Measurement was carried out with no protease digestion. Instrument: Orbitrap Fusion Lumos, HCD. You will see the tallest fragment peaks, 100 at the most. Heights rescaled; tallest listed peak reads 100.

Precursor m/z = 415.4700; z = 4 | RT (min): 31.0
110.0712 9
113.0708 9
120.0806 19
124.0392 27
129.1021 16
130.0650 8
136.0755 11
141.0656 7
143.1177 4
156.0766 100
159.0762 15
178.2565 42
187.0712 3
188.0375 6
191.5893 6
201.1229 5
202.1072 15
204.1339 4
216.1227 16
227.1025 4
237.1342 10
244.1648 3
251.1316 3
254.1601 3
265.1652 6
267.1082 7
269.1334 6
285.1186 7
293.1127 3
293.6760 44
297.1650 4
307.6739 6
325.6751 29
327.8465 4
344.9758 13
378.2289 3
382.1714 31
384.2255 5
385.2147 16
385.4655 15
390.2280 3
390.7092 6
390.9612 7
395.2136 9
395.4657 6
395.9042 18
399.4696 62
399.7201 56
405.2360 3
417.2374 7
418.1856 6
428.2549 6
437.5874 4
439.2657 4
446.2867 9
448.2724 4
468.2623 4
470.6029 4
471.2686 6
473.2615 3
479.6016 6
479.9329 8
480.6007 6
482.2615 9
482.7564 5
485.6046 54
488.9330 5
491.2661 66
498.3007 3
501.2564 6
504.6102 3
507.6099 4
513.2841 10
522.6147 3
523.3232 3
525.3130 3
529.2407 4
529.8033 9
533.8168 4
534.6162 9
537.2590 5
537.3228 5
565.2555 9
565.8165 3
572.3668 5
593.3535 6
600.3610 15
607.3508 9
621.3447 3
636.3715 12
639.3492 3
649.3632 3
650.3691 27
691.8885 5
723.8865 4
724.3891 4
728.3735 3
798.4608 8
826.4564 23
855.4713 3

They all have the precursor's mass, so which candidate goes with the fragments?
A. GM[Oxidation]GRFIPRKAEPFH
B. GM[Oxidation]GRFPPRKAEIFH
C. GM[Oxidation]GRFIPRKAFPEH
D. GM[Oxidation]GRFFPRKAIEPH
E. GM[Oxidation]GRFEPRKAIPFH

Best fit: C

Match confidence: confident
Fragment annotation: 110.0712 is H immonium, 120.0806 is F immonium, 141.0656 is b2-CH4SO, 156.0766 is y1, 191.5893 is y3++, 267.1082 is y2-H2O, 285.1186 is y2, 327.8465 is y8+++, 382.1714 is y3, 399.4696 is p-CH4SO++++, 399.7201 is p-CH4SO++++ isotope, 418.1856 is b4, 482.2615 is y8-H2O++, 482.7564 is y8-NH3++, 485.6046 is y12+++, 491.2661 is y8++, 501.2564 is b5-CH4SO, 529.2407 is y4, 534.6162 is y13+++, 537.2590 is a5, 565.2555 is b5, 565.8165 is b10++, 600.3610 is int. PRKAF, 621.3447 is y10++, 639.3492 is b11++, 728.3735 is y6